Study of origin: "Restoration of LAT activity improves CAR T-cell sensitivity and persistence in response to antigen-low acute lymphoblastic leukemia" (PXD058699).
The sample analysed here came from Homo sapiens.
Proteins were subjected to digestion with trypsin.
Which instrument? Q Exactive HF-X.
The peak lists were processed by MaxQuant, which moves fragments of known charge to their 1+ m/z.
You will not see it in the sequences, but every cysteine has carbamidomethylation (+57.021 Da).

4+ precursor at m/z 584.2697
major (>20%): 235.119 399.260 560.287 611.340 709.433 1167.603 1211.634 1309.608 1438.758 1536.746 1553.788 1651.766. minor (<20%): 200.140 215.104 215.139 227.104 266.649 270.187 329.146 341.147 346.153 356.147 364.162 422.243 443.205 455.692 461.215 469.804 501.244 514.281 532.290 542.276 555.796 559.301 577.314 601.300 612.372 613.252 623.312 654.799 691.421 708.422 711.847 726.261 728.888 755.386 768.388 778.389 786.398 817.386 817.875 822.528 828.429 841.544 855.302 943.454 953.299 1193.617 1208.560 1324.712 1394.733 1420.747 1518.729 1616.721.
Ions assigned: 709.43 -> y6 | 560.29 -> b5 | 235.12 -> b2 | 612.37 -> y5 | 346.15 -> b3-H2O | 364.16 -> b3 | 542.28 -> b5-H2O | 461.22 -> b4 | 532.29 -> a5 | 559.30 -> PPQVH internal | 443.21 -> b4-H2O | 356.15 -> PEE internal | 822.53 -> y7 | 270.19 -> y2-H2O | 422.24 -> PPQV internal
ID: HPEPVPEEGS(ph)EDELPPQVHK(+4)
Chance of being right: 0.90
Modifications: phosphorylation on S10 and a SILAC label on K20
Formula: C98H145[2H]4N26O38P
Calculated mass: 2333.0515 Da
Error: -0.8 ppm
Explained intensity: 30%
Cleavages seen: 7 of 19
Source protein: Autophagy-related protein 9A (ATG9A, Q7Z3C6)
Location: 819-838
Taxon: Homo sapiens
Measured neutral mass: 2333.050 Da
Residues the ladder does not order: H1-P2, P6-E13, P16-K20